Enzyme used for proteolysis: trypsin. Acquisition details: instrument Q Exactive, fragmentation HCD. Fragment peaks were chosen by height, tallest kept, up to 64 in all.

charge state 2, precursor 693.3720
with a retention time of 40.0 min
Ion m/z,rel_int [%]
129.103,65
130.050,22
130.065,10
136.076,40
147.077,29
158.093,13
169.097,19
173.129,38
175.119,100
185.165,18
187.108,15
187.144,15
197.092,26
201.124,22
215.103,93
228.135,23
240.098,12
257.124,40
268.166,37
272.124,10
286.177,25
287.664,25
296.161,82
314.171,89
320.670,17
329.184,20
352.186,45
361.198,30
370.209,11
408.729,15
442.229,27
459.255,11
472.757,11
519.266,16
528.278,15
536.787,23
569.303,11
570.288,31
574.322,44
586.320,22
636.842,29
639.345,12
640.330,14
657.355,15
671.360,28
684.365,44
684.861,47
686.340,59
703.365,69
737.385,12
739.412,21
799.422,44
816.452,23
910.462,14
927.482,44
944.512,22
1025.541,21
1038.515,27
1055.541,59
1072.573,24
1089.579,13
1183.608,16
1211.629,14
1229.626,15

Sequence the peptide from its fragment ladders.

Charge 2+ and m/z 693.3720 put the neutral mass of the precursor at 1384.729 Da.

y-ion ladder, read starting at the C-terminus, from H2O plus a proton (19.018):
y1 175.119: +156.101 = R
y2 361.198: +186.079 = W
y4 574.322: +213.124 = a gap, perhaps G + R, or N + V
y5 703.365: +129.043 = E
y6 816.452: +113.087 = L/I
y7 944.512: +128.060 = Q
y8 1072.573: +128.061 = Q
How far from the last y ion to MH+? 313.16 = an unresolved gap

b fragments, read from the N-terminus, starting with one proton (1.007):
b2 215.103: +214.096 = a gap, perhaps D + V
b3 314.171: +99.068 = V
b4 442.229: +128.058 = Q
b5 570.288: +128.059 = Q
b 1025.541: +455.253 = an unresolved gap
b 1211.629: +186.088 = W
Last b ion to whole peptide (MH+, less water): 156.10 = R

Together the steps give [214.096]VQQLE[213.124]WR, with each open stretch written as its mass. I and L are not distinguished.

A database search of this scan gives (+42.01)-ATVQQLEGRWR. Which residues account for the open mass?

The gap of 214.096 is (+42.01)-AT, calculated 214.095.
The gap of 213.124 is GR, calculated 213.123.
Peptide mass: 1384.721 Da (calculated).

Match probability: 99%
Ion assignments:
175.119 y1
215.103 b2
314.171 b3
296.161 b3-H2O
703.365 y5
1055.541 y8-NH3
686.340 y5-NH3
684.861 p-NH3++
352.186 y5++
927.482 y7-NH3
684.365 p-H2O++
574.322 y4
799.422 y6-NH3
257.124 QQ internal
173.129 TV-CO internal
570.288 b5
361.198 y2
636.842 y10++
442.229 b4
197.092 b2-H2O
286.177 a3
1072.573 y8
816.452 y6
228.135 VQ internal
536.787 y8++
201.124 TV internal
944.512 y7
586.320 y9++
1025.541 b9
329.184 TVQ internal
528.278 y8-NH3++
187.108 a2
408.729 y6++
1211.629 b10
158.093 y1-NH3
472.757 y7++
370.209 QQL internal